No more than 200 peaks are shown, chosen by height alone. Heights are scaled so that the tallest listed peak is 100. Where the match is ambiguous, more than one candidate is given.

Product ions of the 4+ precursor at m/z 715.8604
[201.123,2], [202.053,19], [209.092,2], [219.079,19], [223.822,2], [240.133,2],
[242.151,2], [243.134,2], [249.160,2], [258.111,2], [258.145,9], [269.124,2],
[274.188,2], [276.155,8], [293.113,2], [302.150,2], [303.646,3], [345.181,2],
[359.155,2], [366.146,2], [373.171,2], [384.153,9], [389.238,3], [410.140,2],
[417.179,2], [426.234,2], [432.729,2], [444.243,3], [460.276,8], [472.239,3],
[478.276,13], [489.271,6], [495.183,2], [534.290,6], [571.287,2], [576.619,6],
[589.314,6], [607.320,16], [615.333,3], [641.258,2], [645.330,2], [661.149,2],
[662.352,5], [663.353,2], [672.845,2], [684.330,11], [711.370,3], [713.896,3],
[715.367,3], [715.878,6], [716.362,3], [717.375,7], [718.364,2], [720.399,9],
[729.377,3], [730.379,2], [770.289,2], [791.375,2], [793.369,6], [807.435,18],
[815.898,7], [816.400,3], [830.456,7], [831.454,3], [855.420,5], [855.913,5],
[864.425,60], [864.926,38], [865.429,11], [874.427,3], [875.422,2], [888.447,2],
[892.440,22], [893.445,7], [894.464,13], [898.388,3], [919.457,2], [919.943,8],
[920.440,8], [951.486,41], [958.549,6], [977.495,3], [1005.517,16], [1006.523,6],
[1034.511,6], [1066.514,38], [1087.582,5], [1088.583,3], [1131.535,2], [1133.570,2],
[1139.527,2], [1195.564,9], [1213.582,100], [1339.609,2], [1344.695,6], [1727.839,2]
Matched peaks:
* 276.155 = y2 +EK
* 389.238 = y3 +L
* 460.276 = y4 +A
* 589.314 = y5 +E
* 830.456 = y7 +LQ
* 958.549 = y8 +K
* 1087.582 = y9 +E
* 1344.695 = y11 +QE
* 672.845 = y11++
* 815.898 = y14++ +GND
* 1727.839 = y15 +P
* 864.425 = y15++
* 576.619 = y15+++
* 1066.514 = y18++ +YIQ
* 359.155 = b4
* 472.239 = b5 +I
* 729.377 = b7 +KE
* 892.440 = b8 +Y
* 1005.517 = b9 +I
* 1133.570 = b10 +Q
* 258.145 = y2-H2O
* 855.420 = y15-H2O++
* 919.457 = y16-H2O++
* 919.943 = y16-NH3++
* 711.370 = b7-H2O
* 874.427 = b8-H2O
* 444.243 = a5
* 242.151 = int(IQ)
* 243.134 = int(LE)
* 269.124 = int(PGN)
* 293.113 = int(EY)
* 373.171 = int(GSDI)
* 384.153 = int(PGND)
* 534.290 = int(IKEY)
* 730.379 = b7 isotope
* 816.400 = y14++ isotope
* 831.454 = y7 isotope
* 864.926 = y15++ isotope
* 865.429 = y15++ 2nd isotope
* 875.422 = b8-H2O isotope
* 893.445 = b8 isotope
* 920.440 = y16-NH3++ isotope
* 1006.523 = b9 isotope
* 1088.583 = y9 isotope
Best hit: VGSDIKEYIQPGNDQEEKLQEALEK [0.99]
Mods: none; Formula: C123H198N32O46; Calculated mass: 2859.4138 Da; Precursor mass error: -0.5 ppm; Explained intensity: 48%; Backbone bonds with an ion: 15 of 24; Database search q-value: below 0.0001; Protein: DNA gyrase subunit B (gyrB, A0AAX1K3A2); Location: 549-573; Organism: Streptococcus mutans; Neutral mass: 2859.412 Da; Residues the ladder does not order: V1-D4, K6-E7, G12-D14, Q15-E16, L19-Q20, E24-K25
Looks chimeric with: AM[Oxidation]FDGSSIEGFVR (2+), giving b2 219.079, y2 274.188, b3 366.146, y4 478.276, y5 607.320, y6 720.399, y7 807.435, y8 894.464, y9 951.486, y11 1213.582

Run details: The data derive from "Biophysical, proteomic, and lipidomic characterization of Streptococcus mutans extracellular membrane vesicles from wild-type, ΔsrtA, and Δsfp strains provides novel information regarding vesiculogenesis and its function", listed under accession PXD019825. The sample derives from Streptococcus mutans serotype C. Conditions of this sample: material: cytoplasmic membrane; medium: Terleckyj defined medium; genotype: srtA deletion. Digestion protease: trypsin. Instrument = Q Exactive HF.